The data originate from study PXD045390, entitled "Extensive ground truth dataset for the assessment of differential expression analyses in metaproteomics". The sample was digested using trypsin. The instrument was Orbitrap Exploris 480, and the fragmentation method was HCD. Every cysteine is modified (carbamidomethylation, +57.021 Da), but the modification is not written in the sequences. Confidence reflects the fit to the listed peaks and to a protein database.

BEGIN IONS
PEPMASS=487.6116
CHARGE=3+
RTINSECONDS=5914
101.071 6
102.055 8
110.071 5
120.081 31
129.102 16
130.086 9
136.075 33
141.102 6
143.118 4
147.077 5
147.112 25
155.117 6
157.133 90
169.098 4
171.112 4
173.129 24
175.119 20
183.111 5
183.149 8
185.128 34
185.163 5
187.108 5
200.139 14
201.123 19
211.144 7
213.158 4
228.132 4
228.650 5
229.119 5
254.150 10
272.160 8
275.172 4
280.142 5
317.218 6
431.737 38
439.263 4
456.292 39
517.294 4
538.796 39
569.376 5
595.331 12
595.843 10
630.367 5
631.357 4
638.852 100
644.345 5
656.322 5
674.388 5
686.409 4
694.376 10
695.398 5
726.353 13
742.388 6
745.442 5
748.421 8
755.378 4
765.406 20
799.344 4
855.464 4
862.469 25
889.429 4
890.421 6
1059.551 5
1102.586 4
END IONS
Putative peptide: ALSIGFLEEAVRR [almost certain]
Formula: C65H109N19O19 | Theoretical neutral mass: 1459.8147 Da | Mass error: -1.2 ppm | Share of listed intensity explained: 51% | Bond coverage: 6 of 12 | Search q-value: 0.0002 | Order not shown by the fragments: G5-E8, E9-R12
Fragment assignments:
m/z 102.055: immonium E
m/z 120.081: immonium F
m/z 143.118: int. IG-CO
m/z 157.133: a2
m/z 171.112: int. IG
m/z 173.129: int. LS-CO
m/z 175.119: y1
m/z 183.111: int. LS-H2O
m/z 185.128: b2
m/z 201.123: int. LS
m/z 254.150: b3-H2O
m/z 272.160: b3
m/z 538.796: y9(2+)
m/z 595.331: y10(2+)
m/z 630.367: y5
m/z 638.852: y11(2+)
m/z 695.398: y12(2+)
m/z 742.388: y6-NH3
m/z 855.464: y7-NH3
m/z 1059.551: y9-NH3
Likely co-fragmented peptide: AHAIFDAYLPLAR (3+, m/z 486.60): b3 280.142, y4 456.292, y5 569.376, b7 726.353